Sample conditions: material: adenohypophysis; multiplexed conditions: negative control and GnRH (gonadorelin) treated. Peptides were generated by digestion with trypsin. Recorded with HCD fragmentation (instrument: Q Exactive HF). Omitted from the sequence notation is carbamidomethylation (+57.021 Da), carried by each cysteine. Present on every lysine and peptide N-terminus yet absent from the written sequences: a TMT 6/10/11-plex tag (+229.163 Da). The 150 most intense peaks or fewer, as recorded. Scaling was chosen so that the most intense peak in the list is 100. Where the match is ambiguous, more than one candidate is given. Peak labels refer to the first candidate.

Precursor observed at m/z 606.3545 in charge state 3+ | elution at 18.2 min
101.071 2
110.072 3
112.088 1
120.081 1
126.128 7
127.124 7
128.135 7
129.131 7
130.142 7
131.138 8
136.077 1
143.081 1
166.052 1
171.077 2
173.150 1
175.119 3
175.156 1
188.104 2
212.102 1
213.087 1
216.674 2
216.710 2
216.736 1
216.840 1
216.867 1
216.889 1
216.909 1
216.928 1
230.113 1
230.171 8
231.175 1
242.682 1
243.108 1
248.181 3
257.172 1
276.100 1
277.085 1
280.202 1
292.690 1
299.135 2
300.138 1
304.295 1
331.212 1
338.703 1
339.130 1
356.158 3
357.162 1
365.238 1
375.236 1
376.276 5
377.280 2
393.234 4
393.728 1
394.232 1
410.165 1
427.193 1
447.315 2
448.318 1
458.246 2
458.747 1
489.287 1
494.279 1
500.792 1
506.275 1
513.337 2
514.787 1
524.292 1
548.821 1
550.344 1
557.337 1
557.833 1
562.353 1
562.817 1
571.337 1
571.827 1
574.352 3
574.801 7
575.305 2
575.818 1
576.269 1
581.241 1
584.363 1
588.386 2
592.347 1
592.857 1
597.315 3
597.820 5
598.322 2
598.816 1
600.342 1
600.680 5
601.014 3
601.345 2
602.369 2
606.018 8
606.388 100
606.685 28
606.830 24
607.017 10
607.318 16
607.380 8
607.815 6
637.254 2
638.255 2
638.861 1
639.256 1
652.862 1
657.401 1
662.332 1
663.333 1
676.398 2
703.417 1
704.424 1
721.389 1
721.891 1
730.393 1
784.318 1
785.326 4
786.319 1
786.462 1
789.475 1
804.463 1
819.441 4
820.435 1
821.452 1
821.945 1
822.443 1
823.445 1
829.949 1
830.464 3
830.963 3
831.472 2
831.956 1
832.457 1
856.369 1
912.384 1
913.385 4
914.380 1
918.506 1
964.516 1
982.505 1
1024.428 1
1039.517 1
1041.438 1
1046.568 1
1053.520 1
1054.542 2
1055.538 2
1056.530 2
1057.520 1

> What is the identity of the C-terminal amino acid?
It is lysine (K).

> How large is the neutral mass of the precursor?
1816.042 Da, which is the difference m/z − 1.00728 multiplied by 3.

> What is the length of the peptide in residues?
The peptide is 10 residues long.

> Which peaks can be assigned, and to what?
110.072 immonium H, 112.088 immonium R-NH3, 126.128 tag reporter, 127.124 tag reporter, 128.135 tag reporter, 129.131 tag reporter, 130.142 tag reporter, 131.138 tag reporter, 136.077 immonium Y, 230.171 whole tag, 231.175 whole tag isotope, 257.172 y2++, 338.703 y3++, 376.276 y1, 377.280 y1 isotope, 393.728 b4++, 458.246 b5++, 458.747 b5++ isotope, 506.275 b6-NH3++, 513.337 y2, 514.787 b6++, 562.817 b7-NH3++, 571.337 b7++, 571.827 y7-H2O++, 600.680 precursor-NH3+++, 601.014 precursor-NH3+++ isotope, 601.345 precursor-NH3+++ 2nd isotope, 652.862 b8++, 657.401 b3, 676.398 y3, 721.389 b9++, 721.891 b9++ isotope, 789.475 y4

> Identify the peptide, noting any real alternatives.
1. RRDEELIYHK - almost certain

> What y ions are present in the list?
y1, y2, y3 and y4.

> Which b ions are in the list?
b3, b4, b5, b6, b7, b8 and b9.